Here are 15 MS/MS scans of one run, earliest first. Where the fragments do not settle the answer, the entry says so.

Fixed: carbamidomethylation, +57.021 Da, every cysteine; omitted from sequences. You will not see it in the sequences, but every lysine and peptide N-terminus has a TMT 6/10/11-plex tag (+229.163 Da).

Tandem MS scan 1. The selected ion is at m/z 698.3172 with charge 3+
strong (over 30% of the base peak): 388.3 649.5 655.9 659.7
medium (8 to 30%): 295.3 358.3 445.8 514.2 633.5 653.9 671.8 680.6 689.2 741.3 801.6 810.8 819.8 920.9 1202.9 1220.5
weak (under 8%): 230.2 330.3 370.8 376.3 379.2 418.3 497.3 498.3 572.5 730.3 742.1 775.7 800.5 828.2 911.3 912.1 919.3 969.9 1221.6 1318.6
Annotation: [(376.3, "y(1) +K"), (295.3, "y(3)^2+ +GR"), (775.7, "y(5) +GE"), (388.3, "y(5)^2+"), (445.8, "y(6)^2+ +D"), (633.5, "y(9)^2+ +QCS"), (741.3, "y(11)^2+ +SE"), (358.3, "b(1) +Q"), (828.2, "b(5)"), (1318.6, "b(9)"), (659.7, "b(9)^2+"), (572.5, "y(3)-NH3"), (689.2, "y(10)-H2O^2+"), (819.8, "y(13)-H3PO4^2+"), (730.3, "b(5)-H3PO4"), (1220.5, "b(9)-H3PO4"), (810.8, "b(13)-H3PO4^2+"), (330.3, "a(1)"), (800.5, "a(5)"), (514.2, "b(3)-H3PO4 or y(2)-H2O"), (1221.6, "b(9)-H3PO4 isotope")]
Matches: {"QSS(ph)SEQCSDGEGRK": 0.70, "QS(ph)SSEQCSDGEGRK": 0.30}
Measured neutral mass: 2091.930 Da

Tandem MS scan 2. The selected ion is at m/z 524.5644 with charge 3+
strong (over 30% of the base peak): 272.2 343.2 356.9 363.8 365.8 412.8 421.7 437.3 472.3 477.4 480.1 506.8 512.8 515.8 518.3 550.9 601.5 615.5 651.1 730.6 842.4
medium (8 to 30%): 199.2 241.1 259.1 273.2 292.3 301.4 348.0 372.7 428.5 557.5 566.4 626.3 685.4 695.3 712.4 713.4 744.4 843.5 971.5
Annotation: [(272.2, "y(2) +PR"), (343.2, "y(3) +A"), (472.3, "y(4) +E"), (601.5, "y(5) +E"), (301.4, "y(5)^2+"), (365.8, "y(6)^2+ +E"), (626.3, "b(3) +TS(ph)Q"), (713.4, "b(4) +S"), (842.4, "b(5) +E"), (421.7, "b(5)^2+"), (971.5, "b(6) +E"), (550.9, "b(7)^2+ +E"), (615.5, "b(8)^2+ +E"), (651.1, "b(9)^2+ +A"), (292.3, "y(5)-H2O^2+"), (712.4, "y(6)-H2O"), (695.3, "b(4)-H2O"), (744.4, "b(5)-H3PO4"), (372.7, "b(5)-H3PO4^2+"), (412.8, "b(5)-H2O^2+"), (437.3, "b(6)-H3PO4^2+"), (477.4, "b(6)-H2O^2+"), (566.4, "b(8)-H3PO4^2+"), (685.4, "a(4)"), (843.5, "b(5) isotope")]
Matches: {"TS(ph)QSEEEEAPR": 0.70, "T(ph)SQSEEEEAPR": 0.25}
Measured neutral mass: 1570.671 Da

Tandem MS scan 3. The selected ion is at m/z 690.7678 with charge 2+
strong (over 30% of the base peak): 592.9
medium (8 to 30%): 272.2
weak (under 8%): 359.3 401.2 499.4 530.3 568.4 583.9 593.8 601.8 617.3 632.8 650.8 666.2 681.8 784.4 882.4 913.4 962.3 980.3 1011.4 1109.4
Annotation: [(272.2, "y(2) +PR"), (401.2, "y(3) +E"), (530.3, "y(4) +E"), (617.3, "y(5) +S"), (359.3, "b(1) +E"), (980.3, "b(6)"), (1109.4, "b(7) +E"), (499.4, "b(3)-H3PO4"), (666.2, "b(4)-H3PO4"), (882.4, "b(6)-H3PO4"), (962.3, "b(6)-H2O"), (1011.4, "b(7)-H3PO4")]
Matches: {"EAS(ph)S(ph)SEEPR": 0.95}
Calculated monoisotopic mass: 1379.5210 Da
Measured neutral mass: 1379.521 Da

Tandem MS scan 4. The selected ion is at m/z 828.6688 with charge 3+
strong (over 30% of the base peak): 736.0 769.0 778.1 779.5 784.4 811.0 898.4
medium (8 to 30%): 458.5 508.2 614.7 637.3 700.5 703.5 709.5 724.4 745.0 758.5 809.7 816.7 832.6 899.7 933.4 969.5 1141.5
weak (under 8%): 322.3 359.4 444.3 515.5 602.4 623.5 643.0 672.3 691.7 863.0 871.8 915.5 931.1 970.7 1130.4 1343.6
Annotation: [(322.3, "y(2) +M(ox)R"), (508.2, "y(4) +GE"), (637.3, "y(5) +E"), (724.4, "y(6) +S"), (898.4, "y(8) +SS"), (969.5, "y(9) +A"), (1141.5, "y(11) +GD"), (359.4, "b(1) +E"), (458.5, "b(2) +V"), (515.5, "b(3) +G"), (602.4, "b(4) +S"), (703.5, "b(5) +T"), (832.6, "b(6) +E"), (933.4, "b(7) +T"), (614.7, "b(9)^2+ +S(ph)Q"), (1343.6, "b(10) +D"), (672.3, "b(10)^2+"), (758.5, "b(12)^2+ +GD"), (778.1, "y(15)-H3PO4^2+"), (623.5, "b(10)-H3PO4^2+"), (709.5, "b(12)-H3PO4^2+"), (745.0, "b(13)-H3PO4^2+"), (871.8, "b(15)-H2O^2+")]
Matches: {"EVGSTETS(ph)QDGDASSSEGEM(ox)R": 0.95}
Calculated monoisotopic mass: 2482.9846 Da
Measured neutral mass: 2482.985 Da

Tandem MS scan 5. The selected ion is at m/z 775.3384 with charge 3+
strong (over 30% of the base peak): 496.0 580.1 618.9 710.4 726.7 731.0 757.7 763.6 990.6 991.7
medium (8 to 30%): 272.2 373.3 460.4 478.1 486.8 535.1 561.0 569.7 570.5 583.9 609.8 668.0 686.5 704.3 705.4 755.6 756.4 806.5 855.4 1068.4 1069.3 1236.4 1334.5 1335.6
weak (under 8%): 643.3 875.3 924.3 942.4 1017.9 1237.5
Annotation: [(272.2, "y(2) +PR"), (373.3, "y(3) +T"), (460.4, "y(4) +S"), (806.5, "y(8)"), (990.6, "y(10) +PS"), (496.0, "y(10)^2+"), (580.1, "y(12)^2+ +PA"), (756.4, "b(5)"), (855.4, "b(6) +V"), (942.4, "b(7) +S"), (1334.5, "b(11)"), (668.0, "b(11)^2+"), (875.3, "y(9)-H2O"), (486.8, "y(10)-H2O^2+"), (686.5, "y(15)-H3PO4^2+"), (1068.4, "b(9)-H3PO4"), (618.9, "b(11)-H3PO4^2+"), (1017.9, "b(19)-H2O^2+"), (991.7, "y(10) isotope"), (1069.3, "b(9)-H3PO4 isotope"), (1335.6, "b(11) isotope")]
Matches: {"QGS(ph)SSVSGS(ph)PAPSTSGTSTPR": 0.35, "QGSS(ph)SVSGS(ph)PAPSTSGTSTPR": 0.25, "QGSSS(ph)VSGS(ph)PAPSTSGTSTPR": 0.10, "QGS(ph)SSVS(ph)GSPAPSTSGTSTPR": 0.10}
Measured neutral mass: 2322.993 Da

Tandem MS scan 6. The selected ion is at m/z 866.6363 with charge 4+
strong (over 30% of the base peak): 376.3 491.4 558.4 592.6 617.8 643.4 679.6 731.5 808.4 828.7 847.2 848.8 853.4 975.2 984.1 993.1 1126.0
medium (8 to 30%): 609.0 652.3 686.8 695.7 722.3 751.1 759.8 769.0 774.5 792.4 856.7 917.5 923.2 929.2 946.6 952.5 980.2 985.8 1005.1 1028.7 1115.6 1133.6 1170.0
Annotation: [(491.4, "y(2) +DK"), (592.6, "y(3) +T"), (679.6, "y(4) +S"), (808.4, "y(5) +E"), (952.5, "y(7) +GS"), (792.4, "y(13)^2+"), (856.7, "y(14)^2+ +Q"), (993.1, "y(17)^2+ +GSE"), (1028.7, "y(18)^2+ +A"), (1133.6, "b(9)"), (769.0, "b(14)^2+"), (1005.1, "b(18)^2+"), (1126.0, "b(20)^2+ +NQ"), (376.3, "y(1) or a(2)"), (1115.6, "y(20)^2+ or b(9)-H2O")]
Matches: {"SSS(ph)TSSSTVTSSAGSEQQNQSSSGSESTDK": 0.10, "SS(ph)STSSSTVTSSAGSEQQNQSSSGSESTDK": 0.10, "SSSTS(ph)SSTVTSSAGSEQQNQSSSGSESTDK": 0.10, "SSSTSS(ph)STVTSSAGSEQQNQSSSGSESTDK": 0.10}
Measured neutral mass: 3462.516 Da

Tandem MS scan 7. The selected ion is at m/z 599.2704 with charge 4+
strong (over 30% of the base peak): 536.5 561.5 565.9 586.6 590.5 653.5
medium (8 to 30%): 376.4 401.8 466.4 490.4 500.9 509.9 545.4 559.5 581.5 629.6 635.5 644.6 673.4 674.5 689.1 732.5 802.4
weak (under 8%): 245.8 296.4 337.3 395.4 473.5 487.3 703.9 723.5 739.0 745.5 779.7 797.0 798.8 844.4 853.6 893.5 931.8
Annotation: [(376.4, "y(1) +K"), (490.4, "y(2) +N"), (245.8, "y(2)^2+"), (296.4, "y(3)^2+ +T"), (689.1, "y(10)^2+"), (732.5, "y(11)^2+ +S"), (797.0, "y(12)^2+ +E"), (673.4, "b(5)"), (802.4, "b(6) +E"), (401.8, "b(6)^2+"), (466.4, "b(7)^2+ +E"), (509.9, "b(8)^2+ +S"), (703.9, "b(12)^2+"), (395.4, "y(5)-H3PO4^2+"), (723.5, "y(11)-H2O^2+"), (536.5, "b(9)-H2O^2+"), (745.5, "b(13)-H2O^2+"), (853.6, "b(15)-H3PO4^2+"), (893.5, "b(15)-H2O^2+"), (545.4, "b(9)^2+ or y(7)^2+"), (644.6, "b(11)-H2O^2+ or y(9)-H2O^2+"), (653.5, "y(9)^2+ or b(11)^2+")]
Matches: {"EGGEAEESATDTTS(ph)ETNK": 0.40, "EGGEAEES(ph)ATDTTSETNK": 0.20, "EGGEAEESAT(ph)DTTSETNK": 0.20, "EGGEAEESATDTT(ph)SETNK": 0.10}
Measured neutral mass: 2393.052 Da

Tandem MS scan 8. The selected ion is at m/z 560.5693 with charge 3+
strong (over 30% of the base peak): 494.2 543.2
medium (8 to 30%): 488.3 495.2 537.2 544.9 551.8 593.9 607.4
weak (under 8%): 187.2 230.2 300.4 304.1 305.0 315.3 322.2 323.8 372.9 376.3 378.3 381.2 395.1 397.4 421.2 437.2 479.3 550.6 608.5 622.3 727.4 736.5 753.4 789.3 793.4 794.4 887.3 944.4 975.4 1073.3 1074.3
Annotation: [(322.2, "y(2) +FR"), (437.2, "y(3) +D"), (494.2, "y(4) +G"), (607.4, "y(5) +L"), (736.5, "y(6) +E"), (793.4, "y(7) +G"), (397.4, "y(7)^2+"), (727.4, "b(4)"), (887.3, "b(5) +C"), (944.4, "b(6) +G"), (1073.3, "b(7) +E"), (537.2, "b(7)^2+"), (593.9, "b(8)^2+ +L"), (622.3, "b(9)^2+ +G"), (789.3, "b(5)-H3PO4"), (395.1, "b(5)-H3PO4^2+"), (975.4, "b(7)-H3PO4"), (488.3, "b(7)-H3PO4^2+"), (544.9, "b(8)-H3PO4^2+"), (495.2, "y(4) isotope"), (608.5, "y(5) isotope"), (794.4, "y(7) isotope"), (1074.3, "b(7) isotope")]
Matches: {"SQS(ph)DCGELGDFR": 0.60, "S(ph)QSDCGELGDFR": 0.35}
Measured neutral mass: 1678.686 Da

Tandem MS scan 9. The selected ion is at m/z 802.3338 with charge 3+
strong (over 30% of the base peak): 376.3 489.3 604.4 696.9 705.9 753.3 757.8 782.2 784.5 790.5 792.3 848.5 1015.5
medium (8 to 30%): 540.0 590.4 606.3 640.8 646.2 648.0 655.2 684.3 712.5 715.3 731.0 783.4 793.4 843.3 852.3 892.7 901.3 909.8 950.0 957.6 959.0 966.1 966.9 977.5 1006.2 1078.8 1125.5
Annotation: [(376.3, "y(1) +K"), (489.3, "y(2) +L"), (604.4, "y(3) +D"), (848.5, "y(5) +DE"), (977.5, "y(6) +E"), (540.0, "y(7)^2+ +T"), (590.4, "y(8)^2+ +T"), (640.8, "y(9)^2+ +T"), (684.3, "b(4)"), (1125.5, "b(7) +S(ph)CN"), (901.3, "b(13)^2+"), (959.0, "b(14)^2+ +D"), (1015.5, "b(15)^2+ +L"), (753.3, "b(5)-H3PO4"), (655.2, "b(9)-H2O^2+"), (705.9, "b(10)-H2O^2+"), (909.8, "b(14)-H3PO4^2+"), (950.0, "b(14)-H2O^2+"), (852.3, "b(13)-H3PO4^2+ or y(12)-H2O^2+")]
Matches: {"GS(ph)TES(ph)CNTTTEDEDLK": 0.65, "GST(ph)ES(ph)CNTTTEDEDLK": 0.20, "GS(ph)T(ph)ESCNTTTEDEDLK": 0.10}
Measured neutral mass: 2403.980 Da

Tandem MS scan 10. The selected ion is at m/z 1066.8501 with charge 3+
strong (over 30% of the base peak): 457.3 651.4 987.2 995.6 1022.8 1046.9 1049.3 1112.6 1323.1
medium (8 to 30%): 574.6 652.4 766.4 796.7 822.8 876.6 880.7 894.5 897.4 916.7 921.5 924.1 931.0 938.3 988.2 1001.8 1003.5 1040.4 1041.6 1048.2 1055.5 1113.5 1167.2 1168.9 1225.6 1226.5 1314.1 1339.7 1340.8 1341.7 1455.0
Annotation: [(651.4, "y(4)"), (766.4, "y(5) +D"), (894.5, "y(6) +Q"), (1041.6, "y(7) +F"), (1112.6, "y(8) +A"), (1339.7, "y(10) +NI"), (796.7, "y(12)^2+ +HD"), (880.7, "y(14)^2+ +PA"), (924.1, "y(15)^2+ +S"), (1003.5, "y(17)^2+ +GT"), (1167.2, "y(20)^2+ +EAQ"), (1323.1, "y(23)^2+ +PTI"), (995.6, "b(7)"), (987.2, "b(17)^2+"), (457.3, "b(3)-H3PO4"), (921.5, "b(16)-H2O^2+"), (1225.6, "y(9) or b(22)-H3PO4^2+"), (1113.5, "y(8) isotope"), (1340.8, "y(10) isotope")]
Matches: {"SAS(ph)PTIEAQGTSPAHDNIAFQDSTSK": 0.70, "S(ph)ASPTIEAQGTSPAHDNIAFQDSTSK": 0.25}
Measured neutral mass: 3197.528 Da

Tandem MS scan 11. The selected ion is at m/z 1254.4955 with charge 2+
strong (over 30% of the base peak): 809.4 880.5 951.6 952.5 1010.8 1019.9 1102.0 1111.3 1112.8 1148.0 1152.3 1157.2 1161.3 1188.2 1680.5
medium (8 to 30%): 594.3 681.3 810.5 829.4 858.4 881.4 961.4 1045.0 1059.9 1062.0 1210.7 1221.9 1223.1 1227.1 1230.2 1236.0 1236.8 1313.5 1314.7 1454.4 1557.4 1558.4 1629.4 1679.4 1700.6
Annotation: [(829.4, "y(8)"), (1557.4, "y(14)"), (594.3, "b(4)"), (681.3, "b(5) +S"), (809.4, "b(6) +Q"), (880.5, "b(7) +A"), (951.6, "b(8) +A"), (1111.3, "b(9) +C"), (1313.5, "b(11) +SD"), (1679.4, "b(14) +S(ph)AQ"), (810.5, "b(6) isotope"), (881.4, "b(7) isotope"), (952.5, "b(8) isotope"), (1314.7, "b(11) isotope"), (1558.4, "y(14) isotope")]
Matches: {"GGSYSQAACSDS(ph)AQGSDVS(ph)LTA": 0.25, "GGSYSQAACSDS(ph)AQGS(ph)DVSLTA": 0.15, "GGSYSQAACSDS(ph)AQGSDVSLT(ph)A": 0.15, "GGSYSQAACSDSAQGS(ph)DVS(ph)LTA": 0.10}
Measured neutral mass: 2506.976 Da

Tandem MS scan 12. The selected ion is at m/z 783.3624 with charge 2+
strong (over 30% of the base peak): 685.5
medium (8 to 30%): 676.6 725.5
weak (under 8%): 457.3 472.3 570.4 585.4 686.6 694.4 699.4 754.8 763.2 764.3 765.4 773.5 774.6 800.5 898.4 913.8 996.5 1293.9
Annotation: [(996.5, "b(7)"), (472.3, "y(4)-H3PO4"), (585.4, "y(5)-H3PO4"), (699.4, "y(6)-H3PO4"), (800.5, "y(7)-H3PO4"), (457.3, "b(3)-H3PO4"), (774.6, "parent-H2O^2+")]
Matches: {"SAS(ph)ITNLS(ph)LDR": 0.70, "S(ph)ASITNLS(ph)LDR": 0.20}
Measured neutral mass: 1564.710 Da

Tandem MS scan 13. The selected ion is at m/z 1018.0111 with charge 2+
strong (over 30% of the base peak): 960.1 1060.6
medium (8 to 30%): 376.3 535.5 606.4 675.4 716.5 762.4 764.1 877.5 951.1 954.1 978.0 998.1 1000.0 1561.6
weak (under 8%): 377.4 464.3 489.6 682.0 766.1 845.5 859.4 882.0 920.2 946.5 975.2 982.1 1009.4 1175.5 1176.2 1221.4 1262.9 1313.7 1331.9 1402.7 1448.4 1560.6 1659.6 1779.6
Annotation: [(376.3, "y(1) +K"), (489.6, "y(2) +I"), (716.5, "y(4) +NL"), (845.5, "y(5) +E"), (946.5, "y(6) +T"), (1060.6, "y(7) +N"), (1175.5, "y(8) +D"), (1262.9, "y(9) +S"), (464.3, "b(2) +FS"), (535.5, "b(3) +A"), (606.4, "b(4) +A"), (1659.6, "b(13)"), (1331.9, "y(10)-H3PO4"), (1402.7, "y(11)-H3PO4"), (1560.6, "y(13)-H3PO4"), (675.4, "b(5)-H3PO4"), (762.4, "b(6)-H3PO4"), (877.5, "b(7)-H3PO4"), (1221.4, "b(10)-H3PO4"), (1561.6, "b(13)-H3PO4")]
Matches: {"FSAAS(ph)SDNTENLIK": 0.75, "FSAASS(ph)DNTENLIK": 0.25}
Measured neutral mass: 2034.008 Da

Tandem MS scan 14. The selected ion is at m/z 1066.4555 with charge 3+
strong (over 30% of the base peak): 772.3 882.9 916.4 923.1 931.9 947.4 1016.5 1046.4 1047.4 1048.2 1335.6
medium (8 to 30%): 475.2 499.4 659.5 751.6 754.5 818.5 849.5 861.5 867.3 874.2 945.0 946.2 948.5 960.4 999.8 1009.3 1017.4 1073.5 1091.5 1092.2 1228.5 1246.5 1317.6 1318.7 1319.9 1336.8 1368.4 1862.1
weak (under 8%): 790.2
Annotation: [(861.5, "y(9)"), (960.4, "y(10) +V"), (1335.6, "y(13) +PDY"), (947.4, "b(7)"), (1091.5, "b(9) +GS"), (867.3, "b(15)^2+"), (931.9, "b(16)^2+ +E"), (1368.4, "b(24)^2+"), (1317.6, "y(13)-H2O"), (849.5, "b(7)-H3PO4"), (1073.5, "b(9)-H2O"), (790.2, "b(14)-H3PO4^2+"), (818.5, "b(15)-H3PO4^2+"), (882.9, "b(16)-H3PO4^2+"), (923.1, "b(16)-H2O^2+"), (948.5, "b(7) isotope"), (1318.7, "y(13)-H2O isotope"), (1336.8, "y(13) isotope")]
Matches: {"EAS(ph)PGPVGSPDEEDGEPDYVNGEVAATEA": 0.85}
Calculated monoisotopic mass: 3196.3448 Da
Measured neutral mass: 3196.345 Da

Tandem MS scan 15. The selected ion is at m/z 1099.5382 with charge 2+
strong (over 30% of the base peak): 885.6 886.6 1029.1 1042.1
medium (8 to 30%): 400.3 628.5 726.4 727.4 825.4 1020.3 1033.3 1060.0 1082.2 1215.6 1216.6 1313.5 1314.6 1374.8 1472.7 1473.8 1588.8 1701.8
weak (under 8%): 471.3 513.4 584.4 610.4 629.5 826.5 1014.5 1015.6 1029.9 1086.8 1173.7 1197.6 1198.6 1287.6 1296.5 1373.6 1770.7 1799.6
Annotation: [(471.3, "y(5)"), (584.4, "y(6) +L"), (885.6, "y(9) +PGF"), (1014.5, "y(10) +E"), (1373.6, "y(14)"), (1472.7, "y(15) +V"), (726.4, "b(4)"), (825.4, "b(5) +V"), (1313.5, "b(10)"), (513.4, "b(3)-H3PO4"), (628.5, "b(4)-H3PO4"), (727.4, "b(5)-H3PO4"), (1015.6, "b(8)-H3PO4"), (1086.8, "b(9)-H3PO4"), (1215.6, "b(10)-H3PO4"), (1296.5, "b(10)-NH3"), (400.3, "y(4) or b(2)-H3PO4"), (629.5, "b(4)-H3PO4 isotope"), (826.5, "b(5) isotope")]
Matches: {"TS(ph)LDVSNSAEPGFLAPGAR": 0.80, "T(ph)SLDVSNSAEPGFLAPGAR": 0.20}
Measured neutral mass: 2197.062 Da

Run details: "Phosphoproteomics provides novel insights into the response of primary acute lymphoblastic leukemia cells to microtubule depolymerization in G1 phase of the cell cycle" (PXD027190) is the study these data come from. Derived from Homo sapiens. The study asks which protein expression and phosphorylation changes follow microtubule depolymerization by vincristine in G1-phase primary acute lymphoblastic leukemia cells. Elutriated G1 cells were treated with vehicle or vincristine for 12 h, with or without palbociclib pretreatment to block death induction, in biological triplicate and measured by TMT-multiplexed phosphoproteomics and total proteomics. Conditions of this sample: strain: ALL-5 primary acute lymphoblastic leukemia cells; material: cells (G1 phase, elutriated); health: acute lymphoblastic leukemia; medium: Iscove's Modified Dulbecco's Medium with supplements; extract: phosphopeptide enriched (TiO2 and Fe-NTA). Digestion protease: trypsin. Measurements were performed with Orbitrap Fusion Lumos as the instrument. The fragment scans are low resolution (about ±0.5 m/z).